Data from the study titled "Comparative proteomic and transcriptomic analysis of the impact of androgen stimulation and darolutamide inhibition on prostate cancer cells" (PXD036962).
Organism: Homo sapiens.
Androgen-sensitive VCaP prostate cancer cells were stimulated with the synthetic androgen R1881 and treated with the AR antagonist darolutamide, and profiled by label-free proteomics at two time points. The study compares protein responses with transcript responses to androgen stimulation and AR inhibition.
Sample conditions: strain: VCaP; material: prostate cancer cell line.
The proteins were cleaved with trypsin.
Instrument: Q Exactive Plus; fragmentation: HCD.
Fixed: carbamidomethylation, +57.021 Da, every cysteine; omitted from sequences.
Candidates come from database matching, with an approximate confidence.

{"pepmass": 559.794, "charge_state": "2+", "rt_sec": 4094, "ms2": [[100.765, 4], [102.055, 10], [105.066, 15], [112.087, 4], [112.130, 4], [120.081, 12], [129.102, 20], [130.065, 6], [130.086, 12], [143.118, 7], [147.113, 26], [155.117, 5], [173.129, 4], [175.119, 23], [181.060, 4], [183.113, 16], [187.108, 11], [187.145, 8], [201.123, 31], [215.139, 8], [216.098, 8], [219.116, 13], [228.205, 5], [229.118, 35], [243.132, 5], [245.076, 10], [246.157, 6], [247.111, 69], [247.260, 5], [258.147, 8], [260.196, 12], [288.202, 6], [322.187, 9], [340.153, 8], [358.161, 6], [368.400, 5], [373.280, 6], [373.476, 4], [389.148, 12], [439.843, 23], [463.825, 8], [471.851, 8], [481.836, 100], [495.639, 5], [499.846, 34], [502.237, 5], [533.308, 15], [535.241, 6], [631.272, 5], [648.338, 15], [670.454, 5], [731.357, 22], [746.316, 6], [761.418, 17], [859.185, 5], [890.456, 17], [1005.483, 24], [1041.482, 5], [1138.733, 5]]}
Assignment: LDELDCLIK (prob. 0.99)
PTMs: only the fixed ones
Molecular formula: C48H83N11O17S
Intensity explained: 34%
Protein match: Pantothenate kinase 2, mitochondrial (PANK2, Q9BZ23)
Residues: 336-344
Taxon: Homo sapiens
Measured neutral mass: 1117.573 Da
Residues whose order the peaks leave open: none
Peak assignments:
  102.06 imm. E
  129.10 y1-H2O
  130.09 y1-NH3
  147.11 y1
  201.12 a2
  229.12 b2
  260.20 y2
  340.15 b3-H2O
  358.16 b3
  373.28 y3
  389.15 internal LDC
  533.31 y4
  648.34 y5
  761.42 y6
  890.46 y7
  1005.48 y8